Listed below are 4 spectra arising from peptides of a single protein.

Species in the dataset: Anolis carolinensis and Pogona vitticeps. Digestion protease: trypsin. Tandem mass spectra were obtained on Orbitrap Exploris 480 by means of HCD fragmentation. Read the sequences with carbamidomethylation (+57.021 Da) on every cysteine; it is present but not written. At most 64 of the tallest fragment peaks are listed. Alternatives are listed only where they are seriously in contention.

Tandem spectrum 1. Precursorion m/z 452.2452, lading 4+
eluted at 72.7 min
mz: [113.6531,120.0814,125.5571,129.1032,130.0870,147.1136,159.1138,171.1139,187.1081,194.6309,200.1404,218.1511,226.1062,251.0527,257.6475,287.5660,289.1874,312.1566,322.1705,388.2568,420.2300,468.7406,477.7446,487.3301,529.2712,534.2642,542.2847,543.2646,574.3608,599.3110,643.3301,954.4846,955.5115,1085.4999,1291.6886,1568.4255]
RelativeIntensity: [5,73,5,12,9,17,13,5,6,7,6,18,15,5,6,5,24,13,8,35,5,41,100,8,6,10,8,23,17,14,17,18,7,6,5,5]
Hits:
1. TRFHTPVDMFSVVAAK: 90%
Matched peaks:
y1	147.1136
y2	218.1511
y3	289.1874
y4	388.2568
y4 2+	194.6309
y5	487.3301
y6	574.3608
b4	542.2847
b5	643.3301
b5 2+	322.1705
b7 2+	420.2300
b8	954.4846
b8 2+	477.7446
b9 2+	543.2646
y1-H2O	129.1032
y1-NH3	130.0870
y2-H2O	200.1404
b8-H2O 2+	468.7406
b9-H2O 2+	534.2642
internal SV-CO	159.1138
internal VA	171.1139
internal SV	187.1081
internal PVD	312.1566
F immonium	120.0814

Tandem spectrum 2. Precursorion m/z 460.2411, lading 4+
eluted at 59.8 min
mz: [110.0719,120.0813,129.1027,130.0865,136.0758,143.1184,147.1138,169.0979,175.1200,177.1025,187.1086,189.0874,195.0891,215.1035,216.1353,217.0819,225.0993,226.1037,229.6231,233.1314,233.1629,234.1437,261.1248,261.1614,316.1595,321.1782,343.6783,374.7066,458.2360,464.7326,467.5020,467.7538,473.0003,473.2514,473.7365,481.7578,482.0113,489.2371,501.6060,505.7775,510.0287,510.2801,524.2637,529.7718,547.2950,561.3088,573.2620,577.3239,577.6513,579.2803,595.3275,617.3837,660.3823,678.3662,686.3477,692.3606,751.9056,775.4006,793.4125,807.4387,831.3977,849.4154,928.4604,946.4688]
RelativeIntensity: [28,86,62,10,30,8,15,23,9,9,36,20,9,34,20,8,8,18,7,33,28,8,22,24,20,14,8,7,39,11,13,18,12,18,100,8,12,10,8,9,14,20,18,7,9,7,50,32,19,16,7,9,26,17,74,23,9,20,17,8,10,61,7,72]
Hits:
1. VDTSKFLTPYLDHSSK: 99%
Matched peaks:
y1	147.1138
y2	234.1437
y3	321.1782
y4	458.2360
y4 2+	229.6231
y5	573.2620
y6	686.3477
y6 2+	343.6783
y7	849.4154
y8	946.4688
y8 2+	473.7365
y8 3+	316.1595
y9 2+	524.2637
b2	215.1035
y1-H2O	129.1027
y1-NH3	130.0865
y2-H2O	216.1353
y7-H2O	831.3977
y8-H2O	928.4604
y8-H2O 2+	464.7326
a2	187.1086
internal TS	189.0874
internal DT	217.0819
internal HS	225.0993
internal PY-CO	233.1314
internal PY	261.1248
internal FL	261.1614
internal PYLD	489.2371
H immonium	110.0719
F immonium	120.0813
Y immonium	136.0758

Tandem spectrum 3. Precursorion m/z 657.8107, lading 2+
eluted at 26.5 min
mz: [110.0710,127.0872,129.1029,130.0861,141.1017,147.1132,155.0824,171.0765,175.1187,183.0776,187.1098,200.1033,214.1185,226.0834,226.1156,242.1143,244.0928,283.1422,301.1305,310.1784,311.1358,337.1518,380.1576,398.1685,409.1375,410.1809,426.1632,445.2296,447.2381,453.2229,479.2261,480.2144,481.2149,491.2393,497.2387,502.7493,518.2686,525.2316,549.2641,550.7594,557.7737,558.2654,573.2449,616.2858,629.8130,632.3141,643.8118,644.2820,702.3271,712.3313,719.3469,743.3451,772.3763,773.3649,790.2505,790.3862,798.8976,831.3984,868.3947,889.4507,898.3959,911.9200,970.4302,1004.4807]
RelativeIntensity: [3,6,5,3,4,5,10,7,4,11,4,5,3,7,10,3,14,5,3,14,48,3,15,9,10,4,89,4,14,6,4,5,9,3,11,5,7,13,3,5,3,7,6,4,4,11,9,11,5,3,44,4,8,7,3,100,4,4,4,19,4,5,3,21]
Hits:
1. [Gln->pyro-Glu]-QAQDVASNAHYK: 99%
Matched peaks:
y1	147.1132
y2	310.1784
y3	447.2381
y4	518.2686
y5	632.3141
y6	719.3469
y7	790.3862
y8	889.4507
y8 2+	445.2296
y9	1004.4807
y9 2+	502.7493
b2	183.0776
b3	311.1358
b4	426.1632
b5	525.2316
b9	868.3947
y1-H2O	129.1029
y1-NH3	130.0861
y6-NH3	702.3271
y7-H2O	772.3763
y7-NH3	773.3649
y10-H2O 2+	557.7737
y10-NH3 2+	558.2654
b4-NH3	409.1375
a2	155.0824
a3	283.1422
a4	398.1685
a5	497.2387
internal AQ	200.1033
internal QD	244.0928
internal HY	301.1305
internal SNAH	410.1809
H immonium	110.0710

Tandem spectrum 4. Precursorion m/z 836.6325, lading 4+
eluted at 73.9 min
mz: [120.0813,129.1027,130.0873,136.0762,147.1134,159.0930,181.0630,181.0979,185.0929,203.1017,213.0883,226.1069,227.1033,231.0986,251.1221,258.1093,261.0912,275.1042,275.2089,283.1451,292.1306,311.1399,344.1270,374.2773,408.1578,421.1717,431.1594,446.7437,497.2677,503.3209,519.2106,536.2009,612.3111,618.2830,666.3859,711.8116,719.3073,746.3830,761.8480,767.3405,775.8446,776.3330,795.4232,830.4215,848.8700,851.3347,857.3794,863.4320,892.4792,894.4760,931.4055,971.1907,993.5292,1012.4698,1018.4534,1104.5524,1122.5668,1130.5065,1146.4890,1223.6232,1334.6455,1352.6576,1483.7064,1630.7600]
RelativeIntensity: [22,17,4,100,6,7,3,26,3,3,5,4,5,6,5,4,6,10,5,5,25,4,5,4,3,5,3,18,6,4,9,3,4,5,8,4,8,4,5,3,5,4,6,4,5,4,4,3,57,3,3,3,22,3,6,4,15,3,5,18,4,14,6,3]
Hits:
1. YQEDWENTKDQIYFMETETPEYEVKK: 99%
Matched peaks:
y1	147.1134
y2	275.2089
y3	374.2773
y4	503.3209
y5	666.3859
y6	795.4232
y7	892.4792
y7 2+	446.7437
y8	993.5292
y8 2+	497.2677
y9	1122.5668
y10	1223.6232
y10 2+	612.3111
y11	1352.6576
y12	1483.7064
y13	1630.7600
b2	292.1306
b3	421.1717
b4	536.2009
b11 2+	719.3073
b12 2+	775.8446
b13 2+	857.3794
y1-H2O	129.1027
y1-NH3	130.0873
y9-H2O	1104.5524
y11-H2O	1334.6455
b2-NH3	275.1042
b13-NH3 2+	848.8700
internal ET-CO	203.1017
internal ET-H2O	213.0883
internal PE	227.1033
internal ET	231.0986
internal QE	258.1093
internal ME	261.0912
internal YF-CO	283.1451
internal YF	311.1399
internal FME	408.1578
internal EDW	431.1594
internal PEYE	519.2106
internal PEYEV	618.2830
F immonium	120.0813
Y immonium	136.0762
W immonium	159.0930

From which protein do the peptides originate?
Nebulin isoform X1 (NEB, A0ABM5F1Q5, Pogona vitticeps).